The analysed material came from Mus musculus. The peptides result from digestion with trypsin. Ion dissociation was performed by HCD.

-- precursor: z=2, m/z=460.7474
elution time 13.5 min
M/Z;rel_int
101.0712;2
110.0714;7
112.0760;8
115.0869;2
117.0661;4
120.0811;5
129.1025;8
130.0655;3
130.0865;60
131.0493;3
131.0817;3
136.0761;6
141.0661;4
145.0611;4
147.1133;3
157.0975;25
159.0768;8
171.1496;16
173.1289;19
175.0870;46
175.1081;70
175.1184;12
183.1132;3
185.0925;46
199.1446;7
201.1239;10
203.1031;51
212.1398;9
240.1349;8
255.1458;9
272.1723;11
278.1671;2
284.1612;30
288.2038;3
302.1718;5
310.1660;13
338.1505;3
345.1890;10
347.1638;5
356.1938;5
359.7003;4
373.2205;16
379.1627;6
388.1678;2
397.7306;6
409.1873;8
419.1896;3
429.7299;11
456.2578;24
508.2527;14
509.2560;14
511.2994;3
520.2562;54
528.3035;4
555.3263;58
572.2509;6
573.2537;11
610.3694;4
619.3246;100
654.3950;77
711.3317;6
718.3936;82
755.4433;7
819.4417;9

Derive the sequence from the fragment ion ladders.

The precursor ion (m/z 460.7474, charge 2+) has a neutral mass of 919.480 Da.

Stepping through the y ions from the C-terminus, beginning from water plus a proton (19.018):
y1 175.1184: +156.1006 = R
y2 272.1723: +97.0539 = P
y3 373.2205: +101.0482 = T
y4 520.2562: +147.0357 = M(+15.99)
y5 619.3246: +99.0684 = V
y6 718.3936: +99.0690 = V
y7 819.4417: +101.0481 = T
Step from the final y ion to the whole peptide (MH+): 101.05 = T

The b ions, taken from the N-terminus, build up from a proton (1.007):
b2 203.1031: +202.0958 = tentatively A + M, or T + T, order unknown
b3 302.1718: +99.0687 = V

The peptide in the match is TTVVM[Oxidation]TPR, at 919.480 Da by calculation.

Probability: 0.99
Peak identities: y1 at 175.12, y2 at 272.17, y3 at 373.22, y4 at 520.26, y5 at 619.32, y5(2+) at 310.17, y6 at 718.39, y6(2+) at 359.70, y7 at 819.44, b2 at 203.10, b3 at 302.17, y2-NH3 at 255.15, y3-NH3 at 356.19, y4-CH4SO at 456.26, y5-CH4SO at 555.33, y5-CH4SO(2+) at 278.17, y6-CH4SO at 654.40, y7-CH4SO at 755.44, b2-H2O at 185.09, b3-H2O at 284.16, a2 at 175.11, internal VV-CO at 171.15, internal TV-CO at 173.13, internal TV-H2O at 183.11, internal VV at 199.14, internal TV at 201.12